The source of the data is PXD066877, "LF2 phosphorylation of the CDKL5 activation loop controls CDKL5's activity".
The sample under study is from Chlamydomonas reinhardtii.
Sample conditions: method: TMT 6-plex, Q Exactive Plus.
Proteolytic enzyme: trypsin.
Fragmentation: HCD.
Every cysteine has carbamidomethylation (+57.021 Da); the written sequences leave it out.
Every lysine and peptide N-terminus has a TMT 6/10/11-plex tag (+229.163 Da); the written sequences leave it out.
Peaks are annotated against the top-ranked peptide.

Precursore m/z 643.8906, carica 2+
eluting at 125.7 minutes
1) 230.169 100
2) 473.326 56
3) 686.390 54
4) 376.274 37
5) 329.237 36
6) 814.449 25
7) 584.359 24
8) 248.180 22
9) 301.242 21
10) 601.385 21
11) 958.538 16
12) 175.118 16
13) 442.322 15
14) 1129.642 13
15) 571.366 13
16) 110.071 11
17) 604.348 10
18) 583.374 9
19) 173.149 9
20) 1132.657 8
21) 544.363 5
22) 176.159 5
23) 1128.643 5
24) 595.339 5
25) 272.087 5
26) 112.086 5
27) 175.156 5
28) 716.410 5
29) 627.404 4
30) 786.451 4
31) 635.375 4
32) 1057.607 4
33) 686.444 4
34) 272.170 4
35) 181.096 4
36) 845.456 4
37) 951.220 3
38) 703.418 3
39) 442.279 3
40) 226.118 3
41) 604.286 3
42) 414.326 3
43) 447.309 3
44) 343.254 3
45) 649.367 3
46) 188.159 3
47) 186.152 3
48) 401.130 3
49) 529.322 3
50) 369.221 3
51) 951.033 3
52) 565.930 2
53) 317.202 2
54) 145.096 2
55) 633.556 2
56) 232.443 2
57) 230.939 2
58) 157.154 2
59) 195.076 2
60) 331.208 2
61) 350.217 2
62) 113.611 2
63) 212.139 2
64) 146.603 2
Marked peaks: 376.274 y1 +K, 473.326 y2 +P, 601.385 y3 +Q, 716.410 y4 +D, 845.456 y5 +E, 958.538 y6 +L, 329.237 b1 +V, 442.322 b2 +L, 571.366 b3 +E, 686.390 b4 +D, 814.449 b5 +Q, 583.374 y3-H2O, 584.359 y3-NH3, 301.242 a1, 414.326 a2, 786.451 a5, 635.375 precursor-NH3^2, 226.118 QP internal, 230.169 intact tag
Possible identities: {"VLEDQPK": 0.99}
Modified residues: only the fixed ones; Cleavages seen: 6 of 6; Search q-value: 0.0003; Organism: Chlamydomonas reinhardtii